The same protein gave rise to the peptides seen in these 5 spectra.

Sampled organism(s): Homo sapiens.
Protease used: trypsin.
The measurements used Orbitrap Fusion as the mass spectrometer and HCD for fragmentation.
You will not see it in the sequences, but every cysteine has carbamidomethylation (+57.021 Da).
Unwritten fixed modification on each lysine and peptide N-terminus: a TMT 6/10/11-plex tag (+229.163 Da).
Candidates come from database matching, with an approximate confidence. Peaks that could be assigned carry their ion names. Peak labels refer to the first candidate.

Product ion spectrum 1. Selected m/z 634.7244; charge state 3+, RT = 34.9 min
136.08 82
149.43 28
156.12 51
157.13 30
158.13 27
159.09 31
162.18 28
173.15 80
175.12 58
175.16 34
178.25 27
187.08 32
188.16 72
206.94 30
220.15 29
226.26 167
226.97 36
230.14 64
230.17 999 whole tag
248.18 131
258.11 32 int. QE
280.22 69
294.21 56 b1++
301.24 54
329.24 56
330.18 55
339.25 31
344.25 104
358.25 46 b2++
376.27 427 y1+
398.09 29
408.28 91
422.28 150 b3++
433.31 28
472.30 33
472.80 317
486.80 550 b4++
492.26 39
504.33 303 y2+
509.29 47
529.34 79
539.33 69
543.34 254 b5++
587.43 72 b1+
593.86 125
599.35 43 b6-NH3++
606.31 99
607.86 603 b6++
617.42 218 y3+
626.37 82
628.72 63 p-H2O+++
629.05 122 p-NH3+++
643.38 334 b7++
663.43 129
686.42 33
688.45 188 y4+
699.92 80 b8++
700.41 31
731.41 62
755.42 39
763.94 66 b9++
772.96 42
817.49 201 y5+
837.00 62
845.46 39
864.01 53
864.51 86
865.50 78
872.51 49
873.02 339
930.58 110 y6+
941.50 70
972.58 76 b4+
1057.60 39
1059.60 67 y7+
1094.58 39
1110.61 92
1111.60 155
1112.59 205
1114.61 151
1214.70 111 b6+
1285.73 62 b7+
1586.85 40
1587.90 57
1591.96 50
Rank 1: KQQELEALQK, near certain, 99%

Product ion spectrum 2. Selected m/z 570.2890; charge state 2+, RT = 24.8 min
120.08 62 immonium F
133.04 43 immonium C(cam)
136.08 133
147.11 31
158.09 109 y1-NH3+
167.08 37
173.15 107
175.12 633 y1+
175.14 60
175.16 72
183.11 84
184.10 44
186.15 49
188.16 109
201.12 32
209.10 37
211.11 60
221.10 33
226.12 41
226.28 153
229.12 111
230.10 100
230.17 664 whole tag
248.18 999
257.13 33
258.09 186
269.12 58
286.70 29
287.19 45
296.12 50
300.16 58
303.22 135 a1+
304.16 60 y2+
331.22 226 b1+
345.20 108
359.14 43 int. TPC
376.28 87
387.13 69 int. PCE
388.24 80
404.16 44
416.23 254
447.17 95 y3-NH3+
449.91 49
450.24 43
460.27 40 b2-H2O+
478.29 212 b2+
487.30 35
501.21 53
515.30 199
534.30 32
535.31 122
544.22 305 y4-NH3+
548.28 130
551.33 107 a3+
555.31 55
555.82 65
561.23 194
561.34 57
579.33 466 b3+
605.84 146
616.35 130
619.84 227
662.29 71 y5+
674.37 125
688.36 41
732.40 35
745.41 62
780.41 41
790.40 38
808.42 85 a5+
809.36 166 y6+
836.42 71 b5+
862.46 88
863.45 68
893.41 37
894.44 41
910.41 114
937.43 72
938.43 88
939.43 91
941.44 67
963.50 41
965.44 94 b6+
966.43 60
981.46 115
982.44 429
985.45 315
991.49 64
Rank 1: TFTPCER, very likely, 85%; none of these, long shot, 15%

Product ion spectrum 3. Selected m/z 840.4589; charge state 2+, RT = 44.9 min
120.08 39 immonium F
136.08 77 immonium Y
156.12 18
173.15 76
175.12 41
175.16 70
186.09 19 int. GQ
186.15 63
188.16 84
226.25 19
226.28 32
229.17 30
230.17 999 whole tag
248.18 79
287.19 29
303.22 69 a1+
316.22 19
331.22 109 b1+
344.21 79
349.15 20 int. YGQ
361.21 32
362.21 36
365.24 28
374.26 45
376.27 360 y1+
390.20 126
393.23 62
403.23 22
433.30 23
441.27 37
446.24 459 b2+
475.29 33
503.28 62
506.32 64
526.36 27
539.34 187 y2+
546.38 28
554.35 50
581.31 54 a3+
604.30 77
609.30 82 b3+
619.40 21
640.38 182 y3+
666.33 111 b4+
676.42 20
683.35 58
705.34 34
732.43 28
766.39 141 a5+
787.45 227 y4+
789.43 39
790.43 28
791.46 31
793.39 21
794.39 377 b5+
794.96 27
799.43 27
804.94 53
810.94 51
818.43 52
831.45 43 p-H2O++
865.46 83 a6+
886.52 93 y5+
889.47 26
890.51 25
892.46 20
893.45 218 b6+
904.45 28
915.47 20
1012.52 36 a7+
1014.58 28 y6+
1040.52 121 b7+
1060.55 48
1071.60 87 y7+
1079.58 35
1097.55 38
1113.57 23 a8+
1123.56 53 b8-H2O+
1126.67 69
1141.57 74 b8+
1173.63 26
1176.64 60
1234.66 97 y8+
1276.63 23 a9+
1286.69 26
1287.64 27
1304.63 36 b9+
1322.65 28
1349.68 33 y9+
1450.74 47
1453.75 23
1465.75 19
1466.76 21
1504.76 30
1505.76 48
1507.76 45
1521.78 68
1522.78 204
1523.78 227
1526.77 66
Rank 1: TDYGQVFTYK, near certain, 99%

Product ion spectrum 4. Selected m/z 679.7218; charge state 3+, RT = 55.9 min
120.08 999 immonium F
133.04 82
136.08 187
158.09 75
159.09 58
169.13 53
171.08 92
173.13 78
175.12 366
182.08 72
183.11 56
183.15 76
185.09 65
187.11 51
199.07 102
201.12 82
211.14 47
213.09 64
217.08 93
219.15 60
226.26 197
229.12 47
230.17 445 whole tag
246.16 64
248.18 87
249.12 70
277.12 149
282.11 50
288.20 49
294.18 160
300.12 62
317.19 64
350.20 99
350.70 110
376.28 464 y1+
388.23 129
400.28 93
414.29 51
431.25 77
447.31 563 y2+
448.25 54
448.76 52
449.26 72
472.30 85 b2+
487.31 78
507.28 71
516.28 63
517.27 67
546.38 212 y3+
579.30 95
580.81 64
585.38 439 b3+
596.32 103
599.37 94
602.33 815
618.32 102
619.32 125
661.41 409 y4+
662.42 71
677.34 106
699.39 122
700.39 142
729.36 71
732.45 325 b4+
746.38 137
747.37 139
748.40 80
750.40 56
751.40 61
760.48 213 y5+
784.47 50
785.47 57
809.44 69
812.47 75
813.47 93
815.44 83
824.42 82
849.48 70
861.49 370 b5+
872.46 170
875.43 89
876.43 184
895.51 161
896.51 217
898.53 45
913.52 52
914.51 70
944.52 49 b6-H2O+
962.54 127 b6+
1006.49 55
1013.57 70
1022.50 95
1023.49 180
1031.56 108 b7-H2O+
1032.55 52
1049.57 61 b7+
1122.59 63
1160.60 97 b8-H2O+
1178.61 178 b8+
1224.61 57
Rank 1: ELLFETSEVVDVAK, near certain, 99%

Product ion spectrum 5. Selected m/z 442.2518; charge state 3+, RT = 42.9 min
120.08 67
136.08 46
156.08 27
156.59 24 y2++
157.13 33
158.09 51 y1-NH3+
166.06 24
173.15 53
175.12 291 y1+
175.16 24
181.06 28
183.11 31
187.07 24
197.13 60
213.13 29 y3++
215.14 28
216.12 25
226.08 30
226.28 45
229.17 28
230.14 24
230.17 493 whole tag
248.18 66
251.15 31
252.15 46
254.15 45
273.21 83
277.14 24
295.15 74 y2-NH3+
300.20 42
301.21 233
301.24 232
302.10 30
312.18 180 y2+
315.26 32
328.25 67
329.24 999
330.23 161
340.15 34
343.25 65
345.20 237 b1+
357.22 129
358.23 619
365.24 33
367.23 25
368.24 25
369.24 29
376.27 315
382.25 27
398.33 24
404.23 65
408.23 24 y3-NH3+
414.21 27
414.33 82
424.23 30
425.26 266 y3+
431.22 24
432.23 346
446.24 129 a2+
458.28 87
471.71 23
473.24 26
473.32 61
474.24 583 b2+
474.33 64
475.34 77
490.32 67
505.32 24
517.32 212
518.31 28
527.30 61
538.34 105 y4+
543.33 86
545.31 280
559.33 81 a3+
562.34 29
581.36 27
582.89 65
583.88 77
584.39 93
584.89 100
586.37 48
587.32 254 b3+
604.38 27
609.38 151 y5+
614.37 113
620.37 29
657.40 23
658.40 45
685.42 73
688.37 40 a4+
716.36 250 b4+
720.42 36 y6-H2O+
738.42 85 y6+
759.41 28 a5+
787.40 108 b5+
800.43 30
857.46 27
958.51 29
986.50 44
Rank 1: DEIEALIHR, near certain, 99%

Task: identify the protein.
Unconventional myosin-X (MYO10, Q9HD67).